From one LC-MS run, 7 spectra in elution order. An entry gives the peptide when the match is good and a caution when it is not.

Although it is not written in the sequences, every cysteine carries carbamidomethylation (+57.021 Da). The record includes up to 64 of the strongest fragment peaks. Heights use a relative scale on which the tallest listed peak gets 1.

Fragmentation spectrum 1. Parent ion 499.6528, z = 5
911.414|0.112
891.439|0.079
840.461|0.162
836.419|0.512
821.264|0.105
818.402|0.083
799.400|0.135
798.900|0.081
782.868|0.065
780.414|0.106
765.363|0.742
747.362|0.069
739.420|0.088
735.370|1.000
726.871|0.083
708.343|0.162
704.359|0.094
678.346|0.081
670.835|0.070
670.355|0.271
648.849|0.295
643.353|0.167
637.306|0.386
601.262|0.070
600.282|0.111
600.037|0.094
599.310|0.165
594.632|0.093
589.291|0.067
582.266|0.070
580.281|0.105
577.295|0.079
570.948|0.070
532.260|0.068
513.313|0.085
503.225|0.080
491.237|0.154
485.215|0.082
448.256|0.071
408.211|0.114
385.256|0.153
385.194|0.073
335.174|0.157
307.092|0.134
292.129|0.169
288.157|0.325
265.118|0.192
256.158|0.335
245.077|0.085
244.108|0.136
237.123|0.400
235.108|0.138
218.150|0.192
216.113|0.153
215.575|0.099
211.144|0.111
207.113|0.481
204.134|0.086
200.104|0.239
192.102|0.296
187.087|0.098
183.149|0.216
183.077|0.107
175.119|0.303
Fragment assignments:
m/z 187.087: y4-NH3^2+
m/z 216.113: a2
m/z 218.150: y2
m/z 244.108: b2
m/z 485.215: b5-H2O
m/z 503.225: b5
m/z 570.948: y16^3+
m/z 582.266: b6-H2O
m/z 594.632: y17^3+
m/z 600.282: b6
m/z 643.353: y6
m/z 726.871: y13^2+
m/z 780.414: y7
m/z 798.900: y15^2+
m/z 799.400: y15^2+ isotope
m/z 891.439: y17^2+
First choice: GWSATPIANGSLGHDIHHPRGDAK (prob. 0.90)
Residues whose order the peaks leave open: G1-W2, S3-T5, G10-S11, L12-H17, P19-D22, A23-K24

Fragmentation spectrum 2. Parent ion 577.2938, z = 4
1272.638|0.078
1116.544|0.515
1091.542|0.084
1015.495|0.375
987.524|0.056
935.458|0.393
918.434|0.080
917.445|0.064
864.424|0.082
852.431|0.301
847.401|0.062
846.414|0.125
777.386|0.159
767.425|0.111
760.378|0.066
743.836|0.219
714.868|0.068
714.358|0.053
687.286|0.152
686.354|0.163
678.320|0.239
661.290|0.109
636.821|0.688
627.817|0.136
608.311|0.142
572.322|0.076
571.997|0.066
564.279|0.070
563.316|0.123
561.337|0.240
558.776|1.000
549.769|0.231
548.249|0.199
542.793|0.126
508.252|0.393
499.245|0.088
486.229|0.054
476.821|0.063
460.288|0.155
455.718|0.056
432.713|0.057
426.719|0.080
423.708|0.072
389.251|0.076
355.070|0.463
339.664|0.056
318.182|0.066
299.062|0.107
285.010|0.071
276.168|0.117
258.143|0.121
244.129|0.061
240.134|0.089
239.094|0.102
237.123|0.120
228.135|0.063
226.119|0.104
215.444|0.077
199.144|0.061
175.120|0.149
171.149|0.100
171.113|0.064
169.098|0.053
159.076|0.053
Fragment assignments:
m/z 159.076: int. SA
m/z 171.113: int. AV
m/z 175.120: y1
m/z 228.135: int. AVG
m/z 240.134: int. VSA-H2O
m/z 258.143: int. VSA
m/z 276.168: y2
m/z 339.664: b6^2+
m/z 389.251: y3
m/z 423.708: b8-H2O^2+
m/z 426.719: y8^2+
m/z 432.713: b8^2+
m/z 460.288: y4
m/z 499.245: y9-H2O^2+
m/z 508.252: y9^2+
m/z 549.769: y10-H2O^2+
m/z 558.776: y10^2+
m/z 561.337: y5
m/z 564.279: b5
m/z 608.311: y11^2+
m/z 627.817: y12-H2O^2+
m/z 636.821: y12^2+
m/z 661.290: b6-NH3
m/z 678.320: b6
m/z 686.354: y13^2+
m/z 777.386: b7
m/z 846.414: b8-H2O
m/z 847.401: b8-NH3
m/z 852.431: y8
m/z 864.424: b8
m/z 917.445: b9-H2O
m/z 918.434: b9-NH3
m/z 935.458: b9
m/z 1015.495: y9
m/z 1091.542: b11
m/z 1116.544: y10
m/z 1272.638: y12
First choice: KYSQGNVSAVGVTYD[Dehydrated]GHTALTR (prob. 0.85); else anything else (prob. 0.15)
Residues whose order the peaks leave open: K1-G5, D15-H17

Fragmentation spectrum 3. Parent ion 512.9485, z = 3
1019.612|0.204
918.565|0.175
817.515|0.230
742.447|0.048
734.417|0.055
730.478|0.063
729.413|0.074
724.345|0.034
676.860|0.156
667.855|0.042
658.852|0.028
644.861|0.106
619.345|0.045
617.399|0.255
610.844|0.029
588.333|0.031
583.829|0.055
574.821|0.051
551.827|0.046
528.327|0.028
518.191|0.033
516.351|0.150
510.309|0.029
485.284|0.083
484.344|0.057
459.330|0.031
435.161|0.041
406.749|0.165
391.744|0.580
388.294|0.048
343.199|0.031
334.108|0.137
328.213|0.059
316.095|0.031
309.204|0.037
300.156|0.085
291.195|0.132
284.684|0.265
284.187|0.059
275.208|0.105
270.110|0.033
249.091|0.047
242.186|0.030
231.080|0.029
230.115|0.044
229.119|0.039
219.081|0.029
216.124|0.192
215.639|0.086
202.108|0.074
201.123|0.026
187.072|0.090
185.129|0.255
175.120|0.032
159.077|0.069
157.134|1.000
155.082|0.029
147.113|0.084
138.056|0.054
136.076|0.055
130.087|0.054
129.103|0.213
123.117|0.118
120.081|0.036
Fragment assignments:
m/z 129.103: y1-H2O
m/z 130.087: y1-NH3
m/z 147.113: y1
m/z 157.134: a2
m/z 185.129: b2
m/z 230.115: int. TGA
m/z 275.208: y2
m/z 300.156: b3
m/z 309.204: y6^2+
m/z 343.199: int. ITGA
m/z 388.294: y3
m/z 459.330: y4
m/z 516.351: y5
m/z 617.399: y6
m/z 730.478: y7
m/z 817.515: y8
First choice: ALDAMTNSITGALKK isolated at M+3 (prob. 0.55); else ALDAMTN[Deamidated]SITGALKK isolated at M+2 (prob. 0.30)
The 1 Da shift has two readings: isotope or deamidation.

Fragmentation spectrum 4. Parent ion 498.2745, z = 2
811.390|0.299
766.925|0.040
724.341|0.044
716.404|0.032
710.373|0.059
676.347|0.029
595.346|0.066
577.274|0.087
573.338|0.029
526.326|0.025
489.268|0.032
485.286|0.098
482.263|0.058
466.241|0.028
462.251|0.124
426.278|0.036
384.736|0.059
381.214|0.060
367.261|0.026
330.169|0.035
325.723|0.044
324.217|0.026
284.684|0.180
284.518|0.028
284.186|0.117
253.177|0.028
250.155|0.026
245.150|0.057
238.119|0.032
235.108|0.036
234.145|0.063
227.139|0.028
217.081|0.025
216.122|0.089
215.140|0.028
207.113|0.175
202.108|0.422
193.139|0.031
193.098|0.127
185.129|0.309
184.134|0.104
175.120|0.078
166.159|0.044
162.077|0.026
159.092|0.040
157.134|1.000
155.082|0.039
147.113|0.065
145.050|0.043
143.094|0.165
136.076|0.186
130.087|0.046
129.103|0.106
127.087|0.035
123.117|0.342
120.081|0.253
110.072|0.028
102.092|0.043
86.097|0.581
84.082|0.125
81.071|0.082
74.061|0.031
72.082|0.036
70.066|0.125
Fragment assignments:
m/z 74.061: immonium T
m/z 84.082: immonium K-NH3
m/z 86.097: immonium L/I
m/z 120.081: immonium F
m/z 129.103: y1-H2O
m/z 130.087: y1-NH3
m/z 147.113: y1
m/z 157.134: a2
m/z 185.129: b2
m/z 234.145: y2
m/z 330.169: int. LTD
m/z 381.214: y3
m/z 482.263: y4
m/z 489.268: prec-H2O^2+
m/z 595.346: y5
m/z 710.373: y6
First choice: ALTDLTFSK (prob. 0.95)
Residues whose order the peaks leave open: A1-L2

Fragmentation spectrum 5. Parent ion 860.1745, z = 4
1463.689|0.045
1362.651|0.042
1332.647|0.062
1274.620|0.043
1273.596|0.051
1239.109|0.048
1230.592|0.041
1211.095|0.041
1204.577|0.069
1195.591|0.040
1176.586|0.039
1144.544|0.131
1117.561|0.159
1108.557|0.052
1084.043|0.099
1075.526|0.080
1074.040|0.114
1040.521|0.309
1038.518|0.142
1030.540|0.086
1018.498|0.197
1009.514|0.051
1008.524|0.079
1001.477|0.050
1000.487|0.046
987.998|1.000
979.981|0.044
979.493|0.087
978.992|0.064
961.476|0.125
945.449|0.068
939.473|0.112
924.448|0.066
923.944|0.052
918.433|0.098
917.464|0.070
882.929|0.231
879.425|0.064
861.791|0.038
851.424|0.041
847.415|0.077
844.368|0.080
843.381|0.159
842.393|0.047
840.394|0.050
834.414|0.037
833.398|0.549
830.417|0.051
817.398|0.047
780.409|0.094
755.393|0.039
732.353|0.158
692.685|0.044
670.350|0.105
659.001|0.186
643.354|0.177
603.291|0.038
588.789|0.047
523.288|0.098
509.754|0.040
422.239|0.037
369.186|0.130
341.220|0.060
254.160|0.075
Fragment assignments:
m/z 254.160: int. PR
m/z 422.239: int. PPAGV
m/z 523.288: b6
m/z 643.354: y6
m/z 659.001: y19^3+
m/z 670.350: b7
m/z 692.685: y20^3+
m/z 780.409: y7
m/z 847.415: y16^2+
m/z 882.929: y17^2+
m/z 917.464: y8
m/z 939.473: y18^2+
m/z 961.476: b9
m/z 978.992: y19-H2O^2+
m/z 979.493: y19-NH3^2+
m/z 987.998: y19^2+
m/z 1000.487: b10-H2O
m/z 1001.477: b10-NH3
m/z 1018.498: b10
m/z 1030.540: y9
m/z 1038.518: y20^2+
m/z 1074.040: y21^2+
m/z 1108.557: y22-H2O^2+
m/z 1117.561: y22^2+
m/z 1176.586: a11
m/z 1204.577: b11
m/z 1230.592: y24-NH3^2+
m/z 1239.109: y24^2+
m/z 1273.596: b12-H2O
m/z 1362.651: b13
m/z 1463.689: b14
First choice: TPPAGVFYQGWSATPIAN[Ammonia-loss]GSLGHDIHHPRGDAK (prob. 0.35); else anything else (prob. 0.65)

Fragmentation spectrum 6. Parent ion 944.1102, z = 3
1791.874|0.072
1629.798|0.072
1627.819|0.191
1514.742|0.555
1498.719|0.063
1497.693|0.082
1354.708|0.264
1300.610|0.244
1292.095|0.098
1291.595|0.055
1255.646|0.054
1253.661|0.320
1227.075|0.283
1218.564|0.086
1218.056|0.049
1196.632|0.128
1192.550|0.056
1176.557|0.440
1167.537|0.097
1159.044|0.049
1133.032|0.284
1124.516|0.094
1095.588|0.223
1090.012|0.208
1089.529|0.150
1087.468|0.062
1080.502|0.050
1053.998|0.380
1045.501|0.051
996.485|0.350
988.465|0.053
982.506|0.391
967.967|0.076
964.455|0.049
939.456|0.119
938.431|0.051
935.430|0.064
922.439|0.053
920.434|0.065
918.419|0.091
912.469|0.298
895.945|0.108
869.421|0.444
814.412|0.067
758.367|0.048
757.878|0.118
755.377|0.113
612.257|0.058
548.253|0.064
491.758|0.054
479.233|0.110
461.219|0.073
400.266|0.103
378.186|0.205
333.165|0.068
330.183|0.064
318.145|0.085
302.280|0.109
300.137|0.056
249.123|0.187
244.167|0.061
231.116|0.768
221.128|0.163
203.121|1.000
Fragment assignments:
m/z 203.121: a2
m/z 221.128: int. FT-CO
m/z 231.116: b2
m/z 249.123: int. FT
m/z 378.186: b3
m/z 400.266: y3
m/z 461.219: b4-H2O
m/z 479.233: b4
m/z 491.758: y9^2+
m/z 548.253: b5-H2O
m/z 755.377: y7
m/z 757.878: y14^2+
m/z 814.412: y15^2+
m/z 869.421: y8
m/z 895.945: y16^2+
m/z 938.431: prec-NH3^3+
m/z 939.456: y17^2+
m/z 967.967: y18^2+
m/z 982.506: y9
m/z 996.485: y19^2+
m/z 1045.501: y20-NH3^2+
m/z 1053.998: y20^2+
m/z 1080.502: y21-H2O^2+
m/z 1089.529: y21^2+
m/z 1095.588: y10
m/z 1124.516: y22-NH3^2+
m/z 1133.032: y22^2+
m/z 1167.537: y23-H2O^2+
m/z 1176.557: y23^2+
m/z 1196.632: y11
m/z 1218.056: y24-H2O^2+
m/z 1218.564: y24-NH3^2+
m/z 1227.075: y24^2+
m/z 1253.661: y12
m/z 1291.595: y25-H2O^2+
m/z 1292.095: y25-NH3^2+
m/z 1300.610: y25^2+
m/z 1354.708: y13
m/z 1497.693: y14-NH3
m/z 1514.742: y14
m/z 1627.819: y15
First choice: MVFTSSADGGSYICTGTLLNN[Ammonia-loss]GNSPKR (prob. 0.30); else MVFTSSADGGSYICTGTLLNNGN[Ammonia-loss]SPKR (prob. 0.30); else MVFTSSADGGSYICTGTLLN[Ammonia-loss]NGNSPKR (prob. 0.10); else anything else (prob. 0.30)
These differ only in where the modification sits.

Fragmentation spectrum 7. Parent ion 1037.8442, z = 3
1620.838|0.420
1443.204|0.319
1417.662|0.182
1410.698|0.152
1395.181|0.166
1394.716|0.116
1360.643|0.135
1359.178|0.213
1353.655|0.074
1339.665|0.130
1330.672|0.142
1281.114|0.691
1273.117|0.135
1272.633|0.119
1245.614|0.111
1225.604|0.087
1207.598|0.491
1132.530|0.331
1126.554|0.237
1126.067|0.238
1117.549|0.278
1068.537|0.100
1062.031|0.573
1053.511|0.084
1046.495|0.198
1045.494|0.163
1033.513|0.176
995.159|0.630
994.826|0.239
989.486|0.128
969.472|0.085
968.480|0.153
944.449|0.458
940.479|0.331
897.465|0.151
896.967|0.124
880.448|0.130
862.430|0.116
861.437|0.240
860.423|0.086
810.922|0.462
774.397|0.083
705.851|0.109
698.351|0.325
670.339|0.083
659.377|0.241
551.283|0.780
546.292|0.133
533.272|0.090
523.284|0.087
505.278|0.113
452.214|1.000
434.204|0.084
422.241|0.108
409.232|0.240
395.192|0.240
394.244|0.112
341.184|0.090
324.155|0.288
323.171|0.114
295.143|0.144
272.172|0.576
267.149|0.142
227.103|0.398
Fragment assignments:
m/z 227.103: b2
m/z 272.172: y2
m/z 323.171: int. PPAG
m/z 324.155: b3
m/z 395.192: b4
m/z 409.232: y3
m/z 422.241: int. PPAGV
m/z 434.204: b5-H2O
m/z 452.214: b5
m/z 523.284: a6
m/z 533.272: b6-H2O
m/z 546.292: y4
m/z 551.283: b6
m/z 659.377: y5
m/z 670.339: y12^2+
m/z 698.351: b7
m/z 705.851: y13^2+
m/z 774.397: y6
m/z 810.922: y15^2+
m/z 861.437: y16^2+
m/z 896.967: y17^2+
m/z 897.465: y17^2+ isotope
m/z 940.479: y18^2+
m/z 968.480: y8
m/z 989.486: b9
m/z 994.826: y28^3+
m/z 995.159: y28^3+ isotope
m/z 1033.513: y19^2+
m/z 1046.495: b10
m/z 1053.511: y20-NH3^2+
m/z 1062.031: y20^2+
m/z 1117.549: y21-NH3^2+
m/z 1126.067: y21^2+
m/z 1207.598: y22^2+
m/z 1225.604: y11
m/z 1272.633: y23-NH3^2+
m/z 1281.114: y23^2+
m/z 1330.672: y24^2+
m/z 1339.665: y12
m/z 1359.178: y25^2+
m/z 1394.716: y26^2+
m/z 1410.698: y13
m/z 1443.204: y27^2+
m/z 1620.838: y15
First choice: [Formyl]-TPPAGVFYQGWSATPIANGSLGHDIHHPR (prob. 0.90)
Residues whose order the peaks leave open: P15-I16, G19-L21, G22-H23, P28-R29

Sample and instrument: For digestion, trypsin was used. Acquired on Q Exactive HF-X with HCD.